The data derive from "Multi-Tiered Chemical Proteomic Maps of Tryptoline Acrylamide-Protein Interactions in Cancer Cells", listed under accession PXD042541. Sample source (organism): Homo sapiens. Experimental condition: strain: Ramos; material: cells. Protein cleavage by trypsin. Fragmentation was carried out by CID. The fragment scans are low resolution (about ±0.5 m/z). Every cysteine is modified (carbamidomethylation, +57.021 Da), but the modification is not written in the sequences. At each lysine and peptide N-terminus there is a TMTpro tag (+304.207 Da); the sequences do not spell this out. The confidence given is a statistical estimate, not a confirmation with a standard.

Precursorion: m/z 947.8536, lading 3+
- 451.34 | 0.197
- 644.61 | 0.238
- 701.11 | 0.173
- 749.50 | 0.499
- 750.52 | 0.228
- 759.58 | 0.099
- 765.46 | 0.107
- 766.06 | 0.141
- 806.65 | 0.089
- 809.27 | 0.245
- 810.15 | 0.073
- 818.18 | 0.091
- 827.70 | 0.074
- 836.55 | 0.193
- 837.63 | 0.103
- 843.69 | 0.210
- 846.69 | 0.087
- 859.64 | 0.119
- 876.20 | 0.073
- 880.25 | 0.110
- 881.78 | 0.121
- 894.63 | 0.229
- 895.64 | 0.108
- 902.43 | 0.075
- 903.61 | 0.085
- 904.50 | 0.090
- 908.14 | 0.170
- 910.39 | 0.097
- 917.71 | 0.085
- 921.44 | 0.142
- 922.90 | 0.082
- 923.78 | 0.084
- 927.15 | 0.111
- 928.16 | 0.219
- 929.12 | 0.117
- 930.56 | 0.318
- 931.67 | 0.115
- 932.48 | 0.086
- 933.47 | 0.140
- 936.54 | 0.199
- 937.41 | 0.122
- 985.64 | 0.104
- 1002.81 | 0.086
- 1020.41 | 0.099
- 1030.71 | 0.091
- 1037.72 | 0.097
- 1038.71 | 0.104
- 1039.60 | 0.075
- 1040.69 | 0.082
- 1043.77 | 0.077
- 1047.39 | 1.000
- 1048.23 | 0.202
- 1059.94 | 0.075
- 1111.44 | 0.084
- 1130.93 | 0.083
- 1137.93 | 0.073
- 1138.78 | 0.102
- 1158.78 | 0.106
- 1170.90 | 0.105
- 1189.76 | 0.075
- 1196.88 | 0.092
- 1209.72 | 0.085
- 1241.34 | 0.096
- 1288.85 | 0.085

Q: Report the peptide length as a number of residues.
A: Residue count: 21.

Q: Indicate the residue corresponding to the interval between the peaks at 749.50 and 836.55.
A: A gap of 87.05 fits serine (S), residue mass 87.03.

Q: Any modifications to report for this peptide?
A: Nope.

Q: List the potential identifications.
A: ELLVSALQELESSTSNSPSNK (almost certain)

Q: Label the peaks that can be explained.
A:
451.34	y1
701.11	b10++
749.50	y4
750.52	y4 13C
759.58	b4
765.46	b11++
809.27	b12++
836.55	y5
837.63	y5 13C
843.69	b13-H2O++
846.69	b5
917.71	b6
1030.71	b7
1037.72	y7
1047.39	b17++
1138.78	y8
1158.78	b8

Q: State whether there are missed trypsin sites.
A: Missed sites: 0.

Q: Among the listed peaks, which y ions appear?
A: y1, y4, y5, y7 and y8.